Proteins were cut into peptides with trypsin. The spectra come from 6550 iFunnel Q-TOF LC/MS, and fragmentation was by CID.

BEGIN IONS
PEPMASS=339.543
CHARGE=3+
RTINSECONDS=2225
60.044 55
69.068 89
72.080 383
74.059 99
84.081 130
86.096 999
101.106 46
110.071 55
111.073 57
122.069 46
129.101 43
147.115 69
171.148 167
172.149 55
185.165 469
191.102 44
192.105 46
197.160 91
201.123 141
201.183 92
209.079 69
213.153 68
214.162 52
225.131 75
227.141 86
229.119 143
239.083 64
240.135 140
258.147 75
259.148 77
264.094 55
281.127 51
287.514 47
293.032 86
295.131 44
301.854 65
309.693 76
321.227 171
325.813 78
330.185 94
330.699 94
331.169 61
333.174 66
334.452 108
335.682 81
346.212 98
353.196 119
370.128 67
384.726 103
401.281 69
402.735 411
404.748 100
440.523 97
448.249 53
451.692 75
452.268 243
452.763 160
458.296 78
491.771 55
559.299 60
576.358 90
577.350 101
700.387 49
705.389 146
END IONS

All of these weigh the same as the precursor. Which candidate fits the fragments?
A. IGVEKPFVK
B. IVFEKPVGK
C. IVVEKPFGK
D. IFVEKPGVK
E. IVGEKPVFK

C
b and y ions with a match: 3 for A, 4 for B, 8 for C, 3 for D and 4 for E.

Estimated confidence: near certain
Fragment matches:
- imm. V, 72.08
- y(1)++, 74.06
- imm. K-NH3, 84.08
- imm. L/I, 86.10
- imm. K, 101.11
- y(1)-H2O+, 129.10
- y(1)+, 147.12
- a(2)+, 185.17
- internal VE-CO, 201.12
- internal VE, 229.12
- internal EK-H2O, 240.14
- internal EK, 258.15
- y(6)++, 353.20
- y(7)++, 402.74
- y(4)+, 448.25
- y(8)++, 452.27
- y(5)+, 576.36
- y(6)+, 705.39